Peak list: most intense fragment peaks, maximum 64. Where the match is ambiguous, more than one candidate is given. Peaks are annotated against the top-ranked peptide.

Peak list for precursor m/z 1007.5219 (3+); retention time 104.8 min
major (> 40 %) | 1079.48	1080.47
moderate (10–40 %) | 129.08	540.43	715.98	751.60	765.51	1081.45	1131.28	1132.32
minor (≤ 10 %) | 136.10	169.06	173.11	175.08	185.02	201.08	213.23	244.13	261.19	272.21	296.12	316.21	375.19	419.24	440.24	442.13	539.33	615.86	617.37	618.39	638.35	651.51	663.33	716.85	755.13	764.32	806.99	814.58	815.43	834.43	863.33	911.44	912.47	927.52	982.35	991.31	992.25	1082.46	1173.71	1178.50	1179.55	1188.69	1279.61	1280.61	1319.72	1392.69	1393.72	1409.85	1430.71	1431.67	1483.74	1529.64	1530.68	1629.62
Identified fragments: 175.08 [y1 +R]; 375.19 [y3 +AE]; 617.37 [y5 +NQ]; 764.32 [y6 +F]; 911.44 [y7 +F]; 982.35 [y8 +A]; 1079.48 [y9 +P]; 540.43 [y9++]; 1178.50 [y10 +V]; 1279.61 [y11 +T]; 1392.69 [y12 +I]; 1179.55 [y21++]; 201.08 [b2 +SL]; 272.21 [b3 +A]; 663.33 [b6 +EDF]; 863.33 [b8 +AE]; 991.31 [b9 +Q]; 1430.71 [b13]; 715.98 [b13++]; 1529.64 [b14 +V]; 765.51 [b14++]; 173.11 [a2]; 244.13 [a3]; 992.25 [b9 M+1]; 1080.47 [y9 M+1]; 1280.61 [y11 M+1]; 1393.72 [y12 M+1]; 1431.67 [b13 M+1]
Interpretation: SLAEDFAEQPVKDVVITVPAFFNQAER (confidence 0.99)
Formula: C137H210N34O43
Monoisotopic mass: 3019.5291 Da
Bonds covered: 17 of 26
Neutral mass: 3019.544 Da

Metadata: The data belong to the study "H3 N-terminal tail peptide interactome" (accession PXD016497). Organism(s): Xenopus laevis. Sample conditions: material: egg extract; extract: biotinylated H3.3 N-terminal tail peptide pull-down, streptavidin beads. Proteins were digested with trypsin. How were the spectra acquired? On Orbitrap Fusion, using HCD. Low-resolution MS/MS; allow 0.5 m/z on fragment masses.